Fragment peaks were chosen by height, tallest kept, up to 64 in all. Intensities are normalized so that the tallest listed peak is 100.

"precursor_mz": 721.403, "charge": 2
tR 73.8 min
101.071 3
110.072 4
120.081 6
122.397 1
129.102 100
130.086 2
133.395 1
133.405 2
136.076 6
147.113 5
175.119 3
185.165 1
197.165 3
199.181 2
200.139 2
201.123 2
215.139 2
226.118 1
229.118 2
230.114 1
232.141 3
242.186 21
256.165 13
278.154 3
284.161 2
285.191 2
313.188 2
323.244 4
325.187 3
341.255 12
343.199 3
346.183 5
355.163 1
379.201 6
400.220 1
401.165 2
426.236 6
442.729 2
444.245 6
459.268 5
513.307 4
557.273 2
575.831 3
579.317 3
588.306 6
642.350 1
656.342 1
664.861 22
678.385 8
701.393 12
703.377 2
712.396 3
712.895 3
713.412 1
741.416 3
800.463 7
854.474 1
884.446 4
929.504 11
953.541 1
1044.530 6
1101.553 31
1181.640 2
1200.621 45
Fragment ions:
y11 1200.621
y10 1101.553
y12²⁺ 664.861
b2 242.186
b3 341.255
y6 701.393
y8 929.504
y7 800.463
y9 1044.530
y5 588.306
y4 459.268
y3 346.183
b5 513.307
b3-H2O 323.244
prec-NH3²⁺ 712.895
y2 232.141
y1 175.119
prec-H2O²⁺ 712.396
b7 741.416
int KVG 285.191
int EV-CO 201.123
int EV 229.118
int VGDE 401.165
int KVGD 400.220
b6 642.350
y12-NH3²⁺ 656.342
Best match: IKVGDEVLEINGR - near certain, 99%
Elemental formula: C62H108N18O21
Intensity explained: 50%
Backbone bonds with an ion: 12 of 12
Source protein: Uncharacterized protein (NEMVEDRAFT_v1g20232, A7S157)
Location: 1092-1104
Organism: Nematostella vectensis
Measured neutral mass: 1440.791 Da
Residues whose order the peaks leave open: none

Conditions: Species of origin: Nematostella vectensis. Proteins were digested with trypsin. MS2 spectra: HCD, acquired on Q Exactive.